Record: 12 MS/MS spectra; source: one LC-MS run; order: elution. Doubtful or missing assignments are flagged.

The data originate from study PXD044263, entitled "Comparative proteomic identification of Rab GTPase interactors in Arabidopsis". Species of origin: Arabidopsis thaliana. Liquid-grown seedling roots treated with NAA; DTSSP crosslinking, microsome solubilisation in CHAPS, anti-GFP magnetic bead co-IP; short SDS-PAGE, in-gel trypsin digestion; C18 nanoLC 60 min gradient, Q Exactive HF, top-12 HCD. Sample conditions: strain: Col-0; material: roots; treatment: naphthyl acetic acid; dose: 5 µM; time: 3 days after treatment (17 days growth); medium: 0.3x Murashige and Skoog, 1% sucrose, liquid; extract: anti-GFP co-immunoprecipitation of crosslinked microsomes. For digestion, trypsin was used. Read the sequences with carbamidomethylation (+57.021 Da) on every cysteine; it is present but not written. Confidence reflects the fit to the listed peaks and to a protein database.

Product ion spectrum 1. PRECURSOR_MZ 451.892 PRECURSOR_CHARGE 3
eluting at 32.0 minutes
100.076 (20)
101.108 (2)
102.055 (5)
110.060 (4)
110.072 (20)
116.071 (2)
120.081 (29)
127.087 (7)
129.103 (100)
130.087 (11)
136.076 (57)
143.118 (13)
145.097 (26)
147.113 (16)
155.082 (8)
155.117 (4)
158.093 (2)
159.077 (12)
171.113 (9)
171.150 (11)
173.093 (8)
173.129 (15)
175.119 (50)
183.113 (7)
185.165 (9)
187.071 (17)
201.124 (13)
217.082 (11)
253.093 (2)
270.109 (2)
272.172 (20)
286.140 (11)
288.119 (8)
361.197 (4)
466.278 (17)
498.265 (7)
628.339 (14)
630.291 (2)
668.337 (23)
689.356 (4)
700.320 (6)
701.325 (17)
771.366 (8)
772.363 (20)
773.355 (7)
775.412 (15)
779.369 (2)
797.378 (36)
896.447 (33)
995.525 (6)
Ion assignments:
175.119  y1 +R
466.278  y3 +YK
668.337  y5 +SD
797.378  y6 +E
896.447  y7 +V
995.525  y8 +V
498.265  y8^2
173.093  b2 +AT
288.119  b3 +D
158.093  y1-17
779.369  y6-18
155.082  b2-18
270.109  b3-18
145.097  a2
286.140  internal-DAV
101.108  immonium K
102.055  immonium E
136.076  immonium Y
Call: ATDAVVESDYKR
Certainty: near certain
Elemental formula: C57H92N16O22; Share of listed intensity explained: 40%; Measured neutral mass: 1352.654 Da; Specificity: one end was not made by the enzyme; Residues whose order the peaks leave open: A1-T2, S8-D9, Y10-K11

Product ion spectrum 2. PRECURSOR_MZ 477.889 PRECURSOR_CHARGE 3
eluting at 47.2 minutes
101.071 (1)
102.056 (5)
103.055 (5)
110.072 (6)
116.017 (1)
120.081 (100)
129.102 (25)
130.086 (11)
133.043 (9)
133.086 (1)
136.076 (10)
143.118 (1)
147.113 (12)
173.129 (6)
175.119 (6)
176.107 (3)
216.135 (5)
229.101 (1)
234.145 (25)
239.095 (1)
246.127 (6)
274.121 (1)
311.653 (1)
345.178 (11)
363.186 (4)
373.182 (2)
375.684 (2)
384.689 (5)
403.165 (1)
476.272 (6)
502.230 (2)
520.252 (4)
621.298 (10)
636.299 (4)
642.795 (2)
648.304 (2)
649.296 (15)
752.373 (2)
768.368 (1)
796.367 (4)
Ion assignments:
147.113  y1 +K
234.145  y2 +S
363.186  y3 +E
476.272  y4 +L
636.299  y5 +C
642.795  y10^2
520.252  b4
649.296  b5 +E
796.367  b6 +F
129.102  y1-18
130.086  y1-17
216.135  y2-18
345.178  y3-18
621.298  a5
768.368  a6
246.127  internal-CL-28
274.121  internal-CL
373.182  internal-TRN(deam)
403.165  internal-CLE
102.056  immonium E
120.081  immonium F
133.043  immonium C(cam)
Call: FTRN(deam)EFCLESK
Certainty: near certain
Elemental formula: C62H94N16O21S; Share of listed intensity explained: 82%; Measured neutral mass: 1430.645 Da; Residues whose order the peaks leave open: T2-N4

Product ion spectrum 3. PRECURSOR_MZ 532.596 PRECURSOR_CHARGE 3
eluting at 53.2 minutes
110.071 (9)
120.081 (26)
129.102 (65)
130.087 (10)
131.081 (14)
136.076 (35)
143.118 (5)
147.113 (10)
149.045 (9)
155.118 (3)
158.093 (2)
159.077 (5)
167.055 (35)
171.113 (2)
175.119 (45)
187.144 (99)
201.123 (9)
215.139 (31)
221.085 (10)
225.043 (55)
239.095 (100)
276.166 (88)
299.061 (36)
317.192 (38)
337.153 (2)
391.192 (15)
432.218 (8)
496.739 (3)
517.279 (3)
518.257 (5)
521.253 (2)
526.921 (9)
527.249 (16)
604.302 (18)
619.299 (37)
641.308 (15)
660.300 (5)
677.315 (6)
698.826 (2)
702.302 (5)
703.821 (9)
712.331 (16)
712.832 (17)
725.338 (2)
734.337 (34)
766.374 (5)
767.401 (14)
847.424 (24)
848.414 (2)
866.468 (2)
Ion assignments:
175.119  y1 +R
317.192  y3 +AA
432.218  y4 +D
604.302  y6 +AT
641.308  y13^2
698.826  y14^2 +D
734.337  y15^2 +A
496.739  b10^2
158.093  y1-17
725.338  y15-18^2
526.921  precursor-17^3
Call: KADIGIAVADATDAAR, carrying a calcium ion in place of two protons (+37.947 Da) at an undetermined site
Certainty: toss-up
Measured neutral mass: 1594.766 Da

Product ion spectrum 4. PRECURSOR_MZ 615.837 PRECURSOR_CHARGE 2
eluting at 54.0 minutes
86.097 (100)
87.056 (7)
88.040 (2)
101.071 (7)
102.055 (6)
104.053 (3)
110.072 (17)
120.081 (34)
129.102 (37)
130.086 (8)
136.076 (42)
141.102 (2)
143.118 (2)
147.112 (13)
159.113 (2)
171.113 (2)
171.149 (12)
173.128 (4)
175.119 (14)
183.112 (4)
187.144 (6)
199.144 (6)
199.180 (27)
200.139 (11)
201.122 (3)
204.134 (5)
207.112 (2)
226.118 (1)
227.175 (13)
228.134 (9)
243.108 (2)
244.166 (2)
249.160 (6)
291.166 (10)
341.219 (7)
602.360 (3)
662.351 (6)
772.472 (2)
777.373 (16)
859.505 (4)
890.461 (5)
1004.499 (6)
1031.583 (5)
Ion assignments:
147.112  y1 +K
204.134  y2 +G
291.166  y3 +S
662.351  y7
777.373  y8 +N(deam)
890.461  y9 +L
1004.499  y10 +N
227.175  b2 +IL
341.219  b3 +N
129.102  y1-18
130.086  y1-17
199.180  a2
173.128  internal-SL-28
183.112  internal-SL-18
200.139  internal-LN-28
201.122  internal-SL
228.134  internal-LN
86.097  immonium L/I
87.056  immonium N
Call: ILNLN(deam)GNSLSGK
Certainty: near certain
Elemental formula: C52H91N15O19; Share of listed intensity explained: 61%; Measured neutral mass: 1229.659 Da; Residues whose order the peaks leave open: G6-L9

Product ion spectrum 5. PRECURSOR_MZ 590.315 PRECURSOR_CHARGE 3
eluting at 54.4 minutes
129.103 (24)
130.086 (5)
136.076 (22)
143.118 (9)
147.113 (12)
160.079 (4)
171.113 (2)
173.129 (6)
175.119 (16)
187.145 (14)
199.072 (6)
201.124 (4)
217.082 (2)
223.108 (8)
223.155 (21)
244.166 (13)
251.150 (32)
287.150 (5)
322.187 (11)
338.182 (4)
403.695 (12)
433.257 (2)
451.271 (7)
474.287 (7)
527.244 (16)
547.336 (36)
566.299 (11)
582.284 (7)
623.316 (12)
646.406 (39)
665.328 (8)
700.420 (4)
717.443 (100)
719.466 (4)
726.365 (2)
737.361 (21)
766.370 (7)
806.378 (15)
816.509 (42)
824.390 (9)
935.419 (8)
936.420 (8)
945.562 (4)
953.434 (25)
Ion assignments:
147.113  y1 +K
244.166  y2 +P
547.336  y4 +FR
646.406  y5 +V
717.443  y6 +A
816.509  y7 +V
945.562  y8 +E
251.150  b2 +HL
338.182  b3 +S
451.271  b4 +L
566.299  b5 +N(deam)
623.316  b6 +G
737.361  b7 +N
824.390  b8 +S
953.434  b9 +E
129.103  y1-18
130.086  y1-17
700.420  y6-17
433.257  b4-18
806.378  b8-18
403.695  b8-18^2
935.419  b9-18
936.420  b9-17
223.155  a2
143.118  internal-VA-28
171.113  internal-VA
173.129  internal-LS-28
199.072  internal-SE-18
201.124  internal-LS
217.082  internal-SE
474.287  internal-AVFR
Call: HLSLN(deam)GNSEVAVFRPK
Certainty: near certain
Elemental formula: C78H125N23O24; Share of listed intensity explained: 80%; Measured neutral mass: 1767.923 Da; Residues whose order the peaks leave open: H1-L2, F13-R14

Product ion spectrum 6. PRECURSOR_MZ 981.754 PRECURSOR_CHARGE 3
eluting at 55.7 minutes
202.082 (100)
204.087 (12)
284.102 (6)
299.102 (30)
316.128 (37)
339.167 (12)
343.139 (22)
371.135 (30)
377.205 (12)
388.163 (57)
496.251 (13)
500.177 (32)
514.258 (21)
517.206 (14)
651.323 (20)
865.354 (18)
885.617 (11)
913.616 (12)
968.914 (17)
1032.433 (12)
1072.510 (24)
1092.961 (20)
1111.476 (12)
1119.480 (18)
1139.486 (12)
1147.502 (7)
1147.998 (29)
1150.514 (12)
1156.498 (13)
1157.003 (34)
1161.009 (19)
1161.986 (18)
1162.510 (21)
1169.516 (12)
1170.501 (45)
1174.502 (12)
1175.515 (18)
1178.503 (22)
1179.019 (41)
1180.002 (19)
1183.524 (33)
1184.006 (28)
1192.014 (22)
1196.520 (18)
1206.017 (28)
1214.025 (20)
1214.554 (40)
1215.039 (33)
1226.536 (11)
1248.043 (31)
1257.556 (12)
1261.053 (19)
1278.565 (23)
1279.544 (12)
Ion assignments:
377.205  y3 +TEK
514.258  y4 +H
651.323  y5 +H
1072.510  y9
968.914  y16^2
1092.961  y18^2 +TF
1178.503  y20^2 +GN
1214.025  y21^2 +A
1278.565  y22^2 +E
202.082  b2 +SN
388.163  b3 +W
517.206  b4 +E
496.251  y4-18
1169.516  y20-18^2
371.135  b3-17
500.177  b4-17
Call: SNWEAGNTFTCSVLHEGLHNHHTEK and a calcium ion in place of two protons (+37.947 Da), position not fixed by the fragments
Certainty: toss-up
Measured neutral mass: 2942.240 Da

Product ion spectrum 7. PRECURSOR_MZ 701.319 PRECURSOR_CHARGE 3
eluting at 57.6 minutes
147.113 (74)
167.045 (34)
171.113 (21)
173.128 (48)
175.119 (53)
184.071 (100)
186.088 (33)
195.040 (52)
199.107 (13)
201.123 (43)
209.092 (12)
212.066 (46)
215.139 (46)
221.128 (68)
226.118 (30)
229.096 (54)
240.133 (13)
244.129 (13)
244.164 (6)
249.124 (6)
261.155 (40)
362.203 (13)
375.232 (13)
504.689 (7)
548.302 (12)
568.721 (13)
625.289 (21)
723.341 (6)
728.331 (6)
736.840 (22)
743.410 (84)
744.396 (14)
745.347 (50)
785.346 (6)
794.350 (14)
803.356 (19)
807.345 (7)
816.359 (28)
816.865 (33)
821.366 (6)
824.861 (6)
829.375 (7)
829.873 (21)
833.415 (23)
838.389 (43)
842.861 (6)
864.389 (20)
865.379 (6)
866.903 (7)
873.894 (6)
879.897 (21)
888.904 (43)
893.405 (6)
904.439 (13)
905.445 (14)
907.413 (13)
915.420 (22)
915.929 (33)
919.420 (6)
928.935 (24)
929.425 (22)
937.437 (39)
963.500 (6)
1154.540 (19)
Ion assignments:
147.113  y1 +K
261.155  y2 +N
362.203  y3 +T
548.302  y5 +SV
838.389  y16^2
888.904  y17^2 +T
937.437  y18^2 +P
625.289  y18^3
229.096  b2 +NN
244.129  y2-17
794.350  y15-17^2
829.375  y16-18^2
829.873  y16-17^2
879.897  y17-18^2
928.935  y18-17^2
212.066  b2-17
Call: NNPTADASAQQAFVTSVTNK with a calcium ion in place of two protons (+37.947 Da) (unlocalised)
Certainty: toss-up
Measured neutral mass: 2100.935 Da

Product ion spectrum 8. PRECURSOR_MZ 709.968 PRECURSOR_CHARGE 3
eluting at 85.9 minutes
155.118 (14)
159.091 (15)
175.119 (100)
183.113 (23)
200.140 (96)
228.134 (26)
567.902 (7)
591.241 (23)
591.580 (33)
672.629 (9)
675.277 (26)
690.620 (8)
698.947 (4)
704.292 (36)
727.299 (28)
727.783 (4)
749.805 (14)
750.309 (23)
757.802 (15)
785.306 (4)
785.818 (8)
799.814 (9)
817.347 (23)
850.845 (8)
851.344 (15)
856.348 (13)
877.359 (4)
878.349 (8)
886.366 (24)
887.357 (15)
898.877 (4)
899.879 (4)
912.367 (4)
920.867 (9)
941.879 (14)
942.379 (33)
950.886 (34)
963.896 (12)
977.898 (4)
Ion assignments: -
Call: not identified
Measured neutral mass: 2126.882 Da

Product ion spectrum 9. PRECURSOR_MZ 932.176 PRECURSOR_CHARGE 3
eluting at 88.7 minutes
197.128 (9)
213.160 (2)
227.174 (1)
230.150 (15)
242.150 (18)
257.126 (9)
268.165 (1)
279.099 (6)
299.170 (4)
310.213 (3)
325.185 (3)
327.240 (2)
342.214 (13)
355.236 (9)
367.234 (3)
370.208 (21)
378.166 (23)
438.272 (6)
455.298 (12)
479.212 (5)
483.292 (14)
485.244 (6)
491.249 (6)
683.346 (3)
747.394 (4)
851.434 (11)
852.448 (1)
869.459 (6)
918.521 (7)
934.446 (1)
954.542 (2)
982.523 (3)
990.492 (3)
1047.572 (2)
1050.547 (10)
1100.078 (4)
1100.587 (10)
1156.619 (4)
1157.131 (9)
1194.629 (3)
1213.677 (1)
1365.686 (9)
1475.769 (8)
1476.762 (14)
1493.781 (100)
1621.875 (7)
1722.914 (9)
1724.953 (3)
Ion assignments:
918.521  y7
1047.572  y8 +E
1194.629  y9 +F
1493.781  y12 +PTT
747.394  y12^2
1621.875  y13 +K
1722.914  y14 +T
1050.547  y17^2 +YDV
1100.078  y18^2 +V
1156.619  y19^2 +L
242.150  b3 +GAL
299.170  b4 +G
370.208  b5 +A
483.292  b6 +L
1475.769  y12-18
1476.762  y12-17
342.214  a5
455.298  a6
213.160  internal-LV
227.174  internal-LL
230.150  internal-TK
279.099  internal-YD
355.236  internal-LGAL
378.166  internal-VYD
479.212  internal-YDVT
491.249  internal-LVYD
1100.587  y18^2 isotope
Call: GALGALLVYDVTKPTTFENVSRW(ox)LK
Certainty: likely
Measured neutral mass: 2793.506 Da

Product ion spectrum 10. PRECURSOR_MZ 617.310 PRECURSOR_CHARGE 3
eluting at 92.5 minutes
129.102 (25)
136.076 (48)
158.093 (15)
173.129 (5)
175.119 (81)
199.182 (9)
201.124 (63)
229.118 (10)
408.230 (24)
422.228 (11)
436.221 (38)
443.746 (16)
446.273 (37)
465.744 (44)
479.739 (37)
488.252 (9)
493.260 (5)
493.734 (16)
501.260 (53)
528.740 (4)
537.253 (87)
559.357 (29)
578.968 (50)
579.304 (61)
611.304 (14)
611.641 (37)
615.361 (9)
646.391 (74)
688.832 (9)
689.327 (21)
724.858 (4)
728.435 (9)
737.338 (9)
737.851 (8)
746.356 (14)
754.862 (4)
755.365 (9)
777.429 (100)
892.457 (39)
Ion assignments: -
Call: no confident match
Measured neutral mass: 1848.908 Da

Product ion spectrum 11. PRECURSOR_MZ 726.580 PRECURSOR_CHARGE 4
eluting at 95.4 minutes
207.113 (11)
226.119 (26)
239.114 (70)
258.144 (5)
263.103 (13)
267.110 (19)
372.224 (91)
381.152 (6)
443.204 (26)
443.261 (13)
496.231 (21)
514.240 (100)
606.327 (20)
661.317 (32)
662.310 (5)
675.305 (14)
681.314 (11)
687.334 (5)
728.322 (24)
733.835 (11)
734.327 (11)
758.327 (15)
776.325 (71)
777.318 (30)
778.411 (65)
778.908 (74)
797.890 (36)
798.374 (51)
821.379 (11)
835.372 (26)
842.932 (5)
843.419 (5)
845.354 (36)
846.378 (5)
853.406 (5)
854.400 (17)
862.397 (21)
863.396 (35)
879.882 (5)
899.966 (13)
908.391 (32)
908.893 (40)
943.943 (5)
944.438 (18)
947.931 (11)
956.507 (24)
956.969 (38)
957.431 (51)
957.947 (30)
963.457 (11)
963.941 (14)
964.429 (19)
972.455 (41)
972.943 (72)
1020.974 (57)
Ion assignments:
372.224  y3 +PQK
443.261  y4 +A
606.327  y5 +Y
778.908  y14^2
862.397  y15^2 +E(ca)
943.943  y16^2 +Y
972.455  y17^2 +G
1020.974  y18^2 +P
239.114  b2 +HT
443.204  b4 +GF
514.240  b5 +A
661.317  b6 +F
258.144  y2-17
853.406  y15-18^2
963.941  y17-17^2
496.231  b5-18
758.327  b7-18
845.354  b8-18
226.119  internal-PQ
263.103  internal-FD
Call: HTGFAFDSPGYESFFASQLGIYAPQK and a calcium ion in place of two protons (+37.947 Da), position not fixed by the fragments
Certainty: very likely
Measured neutral mass: 2902.291 Da

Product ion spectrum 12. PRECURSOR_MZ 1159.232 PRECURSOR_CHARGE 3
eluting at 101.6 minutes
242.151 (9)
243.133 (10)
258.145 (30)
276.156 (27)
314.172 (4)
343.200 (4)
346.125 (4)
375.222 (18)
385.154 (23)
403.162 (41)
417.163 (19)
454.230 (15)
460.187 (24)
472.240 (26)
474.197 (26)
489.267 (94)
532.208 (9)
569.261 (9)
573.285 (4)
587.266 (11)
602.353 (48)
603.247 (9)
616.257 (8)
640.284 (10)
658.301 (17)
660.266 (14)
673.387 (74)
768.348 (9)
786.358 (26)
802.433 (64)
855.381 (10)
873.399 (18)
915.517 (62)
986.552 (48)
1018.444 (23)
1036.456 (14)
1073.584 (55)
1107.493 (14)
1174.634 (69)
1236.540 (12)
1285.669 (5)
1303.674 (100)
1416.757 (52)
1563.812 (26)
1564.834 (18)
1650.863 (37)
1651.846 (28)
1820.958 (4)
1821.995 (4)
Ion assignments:
243.133  b2 +IE
587.266  b5 +ENT
658.301  b6 +A
1018.444  b10
569.261  b5-18
Call: IEENTAAM(ox)AAADDWVLTSPPAGSRHASTAFQNK via the M+2 peak
Certainty: toss-up
Other contenders: IEENTAAM(ox)AAADDWVLTSPPAGSRHASTAFQN(deam)K via the M+1 peak (long shot)
Measured neutral mass: 3474.674 Da (M+2 peak)